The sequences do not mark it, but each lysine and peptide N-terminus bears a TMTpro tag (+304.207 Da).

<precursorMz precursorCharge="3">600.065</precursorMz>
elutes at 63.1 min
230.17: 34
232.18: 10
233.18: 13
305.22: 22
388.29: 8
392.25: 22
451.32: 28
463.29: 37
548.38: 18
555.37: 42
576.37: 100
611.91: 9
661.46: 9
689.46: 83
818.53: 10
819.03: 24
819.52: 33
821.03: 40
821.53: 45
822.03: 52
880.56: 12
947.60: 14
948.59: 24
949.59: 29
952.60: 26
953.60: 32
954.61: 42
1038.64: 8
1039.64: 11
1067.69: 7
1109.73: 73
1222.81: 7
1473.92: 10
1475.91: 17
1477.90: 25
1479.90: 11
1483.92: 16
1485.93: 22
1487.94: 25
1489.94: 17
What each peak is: 451.32 y1 +K; 1109.73 y4 +PEK; 555.37 y4^2; 1222.81 y5 +I; 611.91 y5^2; 392.25 b1 +S; 463.29 b2 +A; 576.37 b3 +I; 689.46 b4 +I; 548.38 a3; 661.46 a4; 305.22 cleaved tag
Proposed peptides:
1) SAIIPEKK (0.99)
Chemical formula: C64[13C]21H147N13[15N]6O21 | Calculated mass: 1797.1546 Da | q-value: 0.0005 | Protein match: STAM-binding protein (Stambp, Q9CQ26) | Protein positions: 82-89 | Species: Mus musculus | Observed mass: 1797.173 Da

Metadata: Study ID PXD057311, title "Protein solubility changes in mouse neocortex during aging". This sample is of Mus musculus origin. The study examines how protein solubility changes in mouse neocortex during aging, profiling the insoluble proteome (insolubilome) as a readout of proteostasis. Neocortex tissue fractions from mice of different ages were labelled with 18-plex TMT, pooled and fractionated, so every run contains all conditions. Conditions of this sample: run type: fraction series; material: neocortex; fraction: basic pH fraction 20. The protease here was trypsin. Instrument: Orbitrap Exploris 480, HCD.